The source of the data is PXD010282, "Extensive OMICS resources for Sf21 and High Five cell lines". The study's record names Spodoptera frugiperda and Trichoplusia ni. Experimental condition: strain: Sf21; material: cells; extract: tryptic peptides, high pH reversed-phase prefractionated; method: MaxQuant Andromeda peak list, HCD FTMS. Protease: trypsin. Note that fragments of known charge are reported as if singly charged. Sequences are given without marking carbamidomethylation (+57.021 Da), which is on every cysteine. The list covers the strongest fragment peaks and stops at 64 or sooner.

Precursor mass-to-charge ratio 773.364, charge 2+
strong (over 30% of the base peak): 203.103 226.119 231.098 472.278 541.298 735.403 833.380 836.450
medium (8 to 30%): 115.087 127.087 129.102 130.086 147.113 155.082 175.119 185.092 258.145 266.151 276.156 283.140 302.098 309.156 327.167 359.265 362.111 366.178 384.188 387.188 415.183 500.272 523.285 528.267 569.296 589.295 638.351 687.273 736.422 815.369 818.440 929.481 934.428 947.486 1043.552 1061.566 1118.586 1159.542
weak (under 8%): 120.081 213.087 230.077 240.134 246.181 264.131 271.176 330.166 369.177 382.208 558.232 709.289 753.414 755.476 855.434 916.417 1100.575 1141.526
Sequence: TEVGPQTPPS(ph)PVEK
Assignment confidence: almost certain
Could also be: none in contention
Modifications: phosphorylation on S10
Molecular formula: C64H105N16O26P
Monoisotopic mass: 1544.7124 Da
Backbone bonds with an ion: 8 of 13
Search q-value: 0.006
Annotated peaks: 147.113 = y1 +K, 276.156 = y2 +E, 472.278 = y4 +PV, 833.380 = y7 +PPS(ph), 934.428 = y8 +T, 1159.542 = y10 +PQ, 231.098 = b2 +TE, 330.166 = b3 +V, 387.188 = b4 +G, 129.102 = y1-H2O, 130.086 = y1-NH3, 258.145 = y2-H2O, 541.298 = y5-H3PO4, 638.351 = y6-H3PO4, 735.403 = y7-H3PO4, 815.369 = y7-H2O, 836.450 = y8-H3PO4, 916.417 = y8-H2O, 1061.566 = y10-H3PO4, 1141.526 = y10-H2O, 1118.586 = y11-H3PO4, 213.087 = b2-H2O, 369.177 = b4-H2O, 203.103 = a2, 127.087 = int. GP-CO, 155.082 = int. GP, 226.119 = int. PQ, 283.140 = int. GPQ, 309.156 = int. PQT-H2O, 327.167 = int. PQT, 362.111 = int. PPS(ph), 382.208 = int. VGPQ, 384.188 = int. GPQT, 558.232 = int. PPS(ph)PV, 687.273 = int. PPS(ph)PVE